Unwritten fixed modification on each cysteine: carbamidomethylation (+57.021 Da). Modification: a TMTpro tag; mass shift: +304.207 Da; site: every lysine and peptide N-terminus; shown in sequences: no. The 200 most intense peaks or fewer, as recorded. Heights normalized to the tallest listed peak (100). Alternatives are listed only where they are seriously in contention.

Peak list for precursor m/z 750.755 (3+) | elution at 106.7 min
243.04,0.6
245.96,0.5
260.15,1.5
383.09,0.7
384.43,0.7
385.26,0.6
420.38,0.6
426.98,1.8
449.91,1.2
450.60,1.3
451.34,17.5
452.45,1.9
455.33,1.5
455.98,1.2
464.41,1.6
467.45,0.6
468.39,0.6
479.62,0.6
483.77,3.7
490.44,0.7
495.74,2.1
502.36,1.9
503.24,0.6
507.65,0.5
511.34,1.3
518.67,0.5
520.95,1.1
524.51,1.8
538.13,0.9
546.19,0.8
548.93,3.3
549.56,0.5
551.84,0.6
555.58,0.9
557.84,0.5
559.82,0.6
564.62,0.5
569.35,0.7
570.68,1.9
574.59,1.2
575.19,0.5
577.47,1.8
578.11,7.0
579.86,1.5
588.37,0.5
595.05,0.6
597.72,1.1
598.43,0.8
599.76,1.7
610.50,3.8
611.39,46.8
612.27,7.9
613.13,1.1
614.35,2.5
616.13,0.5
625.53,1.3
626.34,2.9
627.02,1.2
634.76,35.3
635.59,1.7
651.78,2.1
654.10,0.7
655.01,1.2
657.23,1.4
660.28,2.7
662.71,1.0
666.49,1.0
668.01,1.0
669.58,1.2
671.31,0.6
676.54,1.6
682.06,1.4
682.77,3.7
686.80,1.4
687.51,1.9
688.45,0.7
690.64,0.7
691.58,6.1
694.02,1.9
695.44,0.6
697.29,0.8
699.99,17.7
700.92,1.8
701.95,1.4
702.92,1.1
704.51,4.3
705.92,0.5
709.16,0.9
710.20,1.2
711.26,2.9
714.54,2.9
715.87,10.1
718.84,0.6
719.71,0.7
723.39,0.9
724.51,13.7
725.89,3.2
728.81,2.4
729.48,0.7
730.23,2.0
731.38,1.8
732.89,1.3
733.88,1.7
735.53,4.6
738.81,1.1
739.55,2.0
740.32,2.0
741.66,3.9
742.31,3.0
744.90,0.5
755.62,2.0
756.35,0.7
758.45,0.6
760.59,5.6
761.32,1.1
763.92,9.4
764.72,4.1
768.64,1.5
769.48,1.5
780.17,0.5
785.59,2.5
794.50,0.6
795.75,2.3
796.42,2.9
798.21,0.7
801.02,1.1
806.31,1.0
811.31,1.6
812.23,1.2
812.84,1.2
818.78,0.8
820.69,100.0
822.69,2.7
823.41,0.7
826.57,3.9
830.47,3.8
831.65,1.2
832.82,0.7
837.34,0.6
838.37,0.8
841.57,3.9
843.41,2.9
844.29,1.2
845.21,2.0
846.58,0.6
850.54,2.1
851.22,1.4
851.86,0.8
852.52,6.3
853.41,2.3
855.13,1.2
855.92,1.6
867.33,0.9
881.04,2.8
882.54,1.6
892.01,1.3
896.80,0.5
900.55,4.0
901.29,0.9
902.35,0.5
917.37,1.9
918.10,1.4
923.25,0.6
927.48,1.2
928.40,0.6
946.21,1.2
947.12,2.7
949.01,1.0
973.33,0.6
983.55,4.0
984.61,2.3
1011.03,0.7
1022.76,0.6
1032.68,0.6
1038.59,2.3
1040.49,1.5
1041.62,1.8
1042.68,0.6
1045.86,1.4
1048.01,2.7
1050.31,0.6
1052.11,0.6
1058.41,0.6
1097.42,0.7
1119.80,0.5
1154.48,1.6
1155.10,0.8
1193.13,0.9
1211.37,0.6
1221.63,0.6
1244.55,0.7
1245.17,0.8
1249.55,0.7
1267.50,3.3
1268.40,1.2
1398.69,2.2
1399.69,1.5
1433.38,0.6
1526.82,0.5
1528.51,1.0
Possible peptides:
1. YTISSALNLMQICK, 99%
Calculated mass: 2249.2409 Da | Observed mass: 2249.243 Da | Residues the ladder does not order: Y1-T2, I3-S4, S5-N8
Matched peaks:
- 451.34: y1
- 452.45: y1 isotope
- 548.93: y6^2+
- 611.39: y2
- 612.27: y2 isotope
- 634.76: b9^2+
- 699.99: b10^2+
- 724.51: y3
- 741.66: y10^2+
- 763.92: b11^2+
- 820.69: b12^2+
- 841.57: y12^2+
- 852.52: y4
- 853.41: y4 isotope
- 900.55: b13^2+
- 983.55: y5
- 984.61: y5 isotope
- 1398.69: b10
- 1399.69: b10 isotope

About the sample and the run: Organism of origin: Homo sapiens. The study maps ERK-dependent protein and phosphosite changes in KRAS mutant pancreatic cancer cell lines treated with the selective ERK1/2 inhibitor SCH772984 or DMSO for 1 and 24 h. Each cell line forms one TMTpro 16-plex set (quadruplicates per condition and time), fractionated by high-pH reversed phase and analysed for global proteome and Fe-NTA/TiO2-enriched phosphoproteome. The peptides result from digestion with trypsin. Recorded with CID fragmentation (instrument: Orbitrap Fusion Lumos). Expect fragment mass errors of up to 0.5 m/z.